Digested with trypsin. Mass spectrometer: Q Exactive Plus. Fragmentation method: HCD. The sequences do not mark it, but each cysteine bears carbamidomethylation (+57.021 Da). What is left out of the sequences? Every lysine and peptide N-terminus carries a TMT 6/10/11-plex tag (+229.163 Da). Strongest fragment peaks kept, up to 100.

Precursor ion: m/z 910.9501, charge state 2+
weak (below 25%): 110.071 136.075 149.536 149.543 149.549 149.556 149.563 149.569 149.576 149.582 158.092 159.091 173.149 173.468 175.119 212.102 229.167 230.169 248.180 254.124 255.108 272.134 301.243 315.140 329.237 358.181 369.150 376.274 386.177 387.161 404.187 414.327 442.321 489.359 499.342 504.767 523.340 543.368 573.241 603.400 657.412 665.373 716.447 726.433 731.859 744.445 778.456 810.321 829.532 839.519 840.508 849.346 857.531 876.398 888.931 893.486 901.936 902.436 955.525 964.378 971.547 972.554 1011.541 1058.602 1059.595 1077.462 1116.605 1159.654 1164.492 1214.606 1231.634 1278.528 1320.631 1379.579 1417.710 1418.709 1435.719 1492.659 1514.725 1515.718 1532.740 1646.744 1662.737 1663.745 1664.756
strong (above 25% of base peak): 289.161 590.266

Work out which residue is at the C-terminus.
Arginine, R.

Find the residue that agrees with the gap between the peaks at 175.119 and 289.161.
That is a gap of 114.042, so it matches asparagine (N) (residue mass 114.043).

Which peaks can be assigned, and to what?
175.119  y1 +R
289.161  y2 +N
404.187  y3 +N(+0.98)
590.266  y4 +W
849.346  y7 +SGD
964.378  y8 +D
1077.462  y9 +I
1164.492  y10 +S
1278.528  y11 +N
1379.579  y12 +T
1492.659  y13 +I
329.237  b1 +V
442.321  b2 +I
543.368  b3 +T
657.412  b4 +N
744.445  b5 +S
857.531  b6 +I
972.554  b7 +D
1059.595  b8 +S
1116.605  b9 +G
1231.634  b10 +D
1417.710  b11 +W
1532.740  b12 +N(+0.98)
158.092  y1-NH3
272.134  y2-NH3
386.177  y3-H2O
387.161  y3-NH3
573.241  y4-NH3
726.433  b5-H2O
839.519  b6-H2O
840.508  b6-NH3
955.525  b7-NH3
1214.606  b10-NH3
1514.725  b12-H2O
1515.718  b12-NH3
301.243  a1
414.327  a2
716.447  a5
829.532  a6
901.936  p-H2O++
902.436  p-NH3++
159.091  imm. W
230.169  intact tag
1418.709  b11 13C

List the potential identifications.
VITNSIDSGDWN(+0.98)NR
How sure: firm
Could also be: none found

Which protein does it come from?
Deacetylase-like protein (CTHT_0019820, G0S364, Chaetomium thermophilum), residues 164 to 177.